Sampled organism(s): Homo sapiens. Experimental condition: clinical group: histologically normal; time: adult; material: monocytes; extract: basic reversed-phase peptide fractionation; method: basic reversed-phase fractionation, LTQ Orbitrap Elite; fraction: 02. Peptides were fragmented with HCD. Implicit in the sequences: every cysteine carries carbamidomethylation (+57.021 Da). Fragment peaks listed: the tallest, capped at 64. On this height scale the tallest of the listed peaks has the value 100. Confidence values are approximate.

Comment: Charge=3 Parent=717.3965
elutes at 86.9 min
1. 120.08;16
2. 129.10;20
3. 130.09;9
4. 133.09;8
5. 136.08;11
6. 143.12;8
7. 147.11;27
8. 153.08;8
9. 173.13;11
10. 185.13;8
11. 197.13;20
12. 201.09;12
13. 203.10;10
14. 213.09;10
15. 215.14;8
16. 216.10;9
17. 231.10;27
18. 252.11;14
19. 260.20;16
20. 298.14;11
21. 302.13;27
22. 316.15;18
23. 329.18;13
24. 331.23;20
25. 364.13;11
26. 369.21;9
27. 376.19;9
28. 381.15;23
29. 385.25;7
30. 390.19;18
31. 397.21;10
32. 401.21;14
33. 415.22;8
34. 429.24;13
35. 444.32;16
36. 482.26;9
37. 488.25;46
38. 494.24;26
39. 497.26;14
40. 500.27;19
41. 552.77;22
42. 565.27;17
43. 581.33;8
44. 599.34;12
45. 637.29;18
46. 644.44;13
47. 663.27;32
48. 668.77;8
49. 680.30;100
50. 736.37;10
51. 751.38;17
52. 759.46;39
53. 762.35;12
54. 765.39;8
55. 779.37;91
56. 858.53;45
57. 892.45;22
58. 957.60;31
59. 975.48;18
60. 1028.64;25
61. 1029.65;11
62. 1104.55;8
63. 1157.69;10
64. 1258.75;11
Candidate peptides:
1. (+43.01)-HAELADVLTEAVVDSILAIK (99%)
Mods: carbamylation on the N-terminus
Matched intensity: 76%
Backbone bonds with an ion: 17 of 19
Taxon: Homo sapiens
Precursor neutral mass: 2149.168 Da
Stretches of unproven order: H1-A2, S15-I16
What each peak is: 680.30 -> b6; 779.37 -> b7; 488.25 -> b9-H2O²⁺; 858.53 -> y8; 759.46 -> y7; 957.60 -> y9; 302.13 -> int. TEA; 231.10 -> int. TE; 147.11 -> y1; 494.24 -> b4; 1028.64 -> y10; 381.15 -> b3; 552.77 -> b10-H2O²⁺; 892.45 -> b8; 197.13 -> int. LT-H2O; 331.23 -> y3; 129.10 -> y1-H2O; 975.48 -> b9-H2O; 390.19 -> b7²⁺; 316.15 -> int. DSI; 751.38 -> a7; 565.27 -> b5; 260.20 -> y2; 444.32 -> y4; 497.26 -> b9²⁺; 401.21 -> int. TEAV; 252.11 -> b2; 429.24 -> int. DVLT; 644.44 -> y6; 201.09 -> int. AE; 298.14 -> int. DSI-H2O; 1157.69 -> y11; 203.10 -> int. TE-CO; 213.09 -> int. TE-H2O; 130.09 -> y1-NH3; 153.08 -> a1; 215.14 -> int. LT; 185.13 -> int. LA; 415.22 -> int. LTEA; 385.25 -> int. SILA